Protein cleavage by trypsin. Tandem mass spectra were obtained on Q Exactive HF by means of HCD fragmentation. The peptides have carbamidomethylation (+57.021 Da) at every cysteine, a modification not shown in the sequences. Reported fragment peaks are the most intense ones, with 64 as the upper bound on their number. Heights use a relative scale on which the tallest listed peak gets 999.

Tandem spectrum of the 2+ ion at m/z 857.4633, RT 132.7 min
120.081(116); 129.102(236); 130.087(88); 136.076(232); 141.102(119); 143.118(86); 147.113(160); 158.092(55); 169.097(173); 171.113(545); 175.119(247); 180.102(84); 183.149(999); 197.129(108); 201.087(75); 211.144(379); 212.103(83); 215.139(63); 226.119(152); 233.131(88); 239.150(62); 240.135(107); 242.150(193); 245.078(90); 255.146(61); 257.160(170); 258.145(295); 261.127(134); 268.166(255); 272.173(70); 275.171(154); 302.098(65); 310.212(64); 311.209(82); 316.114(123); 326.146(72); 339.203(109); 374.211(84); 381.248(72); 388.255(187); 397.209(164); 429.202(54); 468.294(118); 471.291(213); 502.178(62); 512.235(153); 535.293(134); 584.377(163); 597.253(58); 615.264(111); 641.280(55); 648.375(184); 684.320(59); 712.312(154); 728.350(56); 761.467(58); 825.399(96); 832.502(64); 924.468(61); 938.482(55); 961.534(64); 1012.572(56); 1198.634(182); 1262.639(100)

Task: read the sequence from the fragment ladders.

The 2+ precursor at m/z 857.4633 corresponds to a neutral mass of 1712.912 Da.

We read the y series from the C-terminus, starting from water plus a proton (19.018):
y1 147.113: +128.095 = K
y2 275.171: +128.058 = Q
y3 388.255: +113.084 = L/I
y4 535.293: +147.038 = M(+15.99)
y5 648.375: +113.082 = L/I
y6 761.467: +113.092 = L/I
y7 832.502: +71.035 = A
y8 961.534: +129.032 = E
y(n) 1262.639: +301.105 = tentatively D + W, order unknown
From the last y ion to the whole peptide (MH+): 451.28 = unidentified residues

Series: b; read from: N-terminus; start: a proton (1.007):
b2 171.113: +170.106 = tentatively A + V, or G + L/I, order unknown
b3 242.150: +71.037 = A
b4 339.203: +97.053 = P

b 339.203 plus y 1262.639 differs from the neutral mass plus two protons by 113.08 = L/I

These singly charged ions give only part of the sequence: (170.106 Da)APL(301.105 Da)EALLM[Oxidation]LQK. Each L may be isoleucine.

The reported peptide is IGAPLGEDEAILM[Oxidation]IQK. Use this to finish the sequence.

Gap 170.106 -> IG (170.106)
Gap 301.105 -> GED (301.091)
Its calculated mass is 1712.902 Da, and the precursor gives 1712.912.

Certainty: 99%
Peak annotations:
  147.11 y1
  275.17 y2
  388.26 y3
  535.29 y4
  648.38 y5
  761.47 y6
  832.50 y7
  961.53 y8
  1262.64 y11
  171.11 b2
  242.15 b3
  339.20 b4
  129.10 y1-H2O
  130.09 y1-NH3
  257.16 y2-H2O
  258.15 y2-NH3
  471.29 y4-CH4SO
  584.38 y5-CH4SO
  1012.57 y9-CH4SO
  1198.63 y11-CH4SO
  143.12 a2
  311.21 a4
  226.12 int GAP
  268.17 int PLG
  302.10 int GED
  316.11 int DEA
  374.21 int ILM[Oxidation]
  397.21 int PLGE
  429.20 int DEAI
  512.24 int PLGED
  641.28 int PLGEDE